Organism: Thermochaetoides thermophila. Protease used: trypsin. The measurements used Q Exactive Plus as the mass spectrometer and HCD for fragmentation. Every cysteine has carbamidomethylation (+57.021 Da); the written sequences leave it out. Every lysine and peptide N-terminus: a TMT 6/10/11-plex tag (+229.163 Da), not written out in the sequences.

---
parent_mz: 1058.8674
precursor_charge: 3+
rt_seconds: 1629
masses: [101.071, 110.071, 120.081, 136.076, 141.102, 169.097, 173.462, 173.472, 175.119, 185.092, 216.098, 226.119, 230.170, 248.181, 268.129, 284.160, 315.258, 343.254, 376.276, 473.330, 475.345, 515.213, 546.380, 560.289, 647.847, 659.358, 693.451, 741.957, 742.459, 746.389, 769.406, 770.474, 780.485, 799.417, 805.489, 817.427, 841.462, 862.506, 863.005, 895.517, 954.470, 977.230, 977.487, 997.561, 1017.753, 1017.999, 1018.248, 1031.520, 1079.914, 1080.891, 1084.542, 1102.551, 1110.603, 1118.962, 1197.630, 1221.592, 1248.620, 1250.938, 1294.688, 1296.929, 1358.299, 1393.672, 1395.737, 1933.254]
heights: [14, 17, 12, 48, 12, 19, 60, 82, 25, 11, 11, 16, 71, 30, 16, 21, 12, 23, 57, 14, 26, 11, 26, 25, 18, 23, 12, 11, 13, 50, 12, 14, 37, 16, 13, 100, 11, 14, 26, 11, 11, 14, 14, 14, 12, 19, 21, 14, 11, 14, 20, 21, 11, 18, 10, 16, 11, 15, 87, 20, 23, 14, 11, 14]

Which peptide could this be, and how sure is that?
NSEVSAPSTYQSEGLTPSSQDSFAVK (high)

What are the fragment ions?
101.071 immonium Q; 120.081 immonium F; 136.076 immonium Y; 141.102 int AP-CO; 169.097 int AP; 185.092 int PS; 216.098 int QS; 230.170 whole tag; 376.276 y1; 475.345 y2; 515.213 int PSSQD; 546.380 y3; 560.289 b3; 647.847 y10++; 659.358 b4; 693.451 y4; 746.389 b5; 780.485 y5; 799.417 b6-H2O; 817.427 b6; 895.517 y6; 1084.542 b9-H2O; 1102.551 b9; 1110.603 y8; 1197.630 y9; 1294.688 y10; 1393.672 b11; 1395.737 y11